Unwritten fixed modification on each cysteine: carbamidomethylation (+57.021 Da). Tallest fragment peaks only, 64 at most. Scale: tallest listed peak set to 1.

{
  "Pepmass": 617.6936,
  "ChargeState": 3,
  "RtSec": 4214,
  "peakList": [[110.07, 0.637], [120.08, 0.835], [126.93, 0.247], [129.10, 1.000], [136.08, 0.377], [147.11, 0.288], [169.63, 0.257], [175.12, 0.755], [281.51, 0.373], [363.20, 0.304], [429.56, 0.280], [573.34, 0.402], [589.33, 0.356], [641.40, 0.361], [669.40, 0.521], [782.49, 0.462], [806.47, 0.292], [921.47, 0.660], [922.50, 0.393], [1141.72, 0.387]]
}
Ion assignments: -
Candidate: none found

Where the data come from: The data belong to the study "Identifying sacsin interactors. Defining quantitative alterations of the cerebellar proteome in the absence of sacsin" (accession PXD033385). Species in the dataset: Homo sapiens and Mus musculus. The sample: strain: C57BL/6; material: cerebellum; genotype: wild type; extract: whole tissue lysate (8 M urea); method: Orbitrap Exploris 480. Protease for the digest: trypsin. Fragmentation by HCD.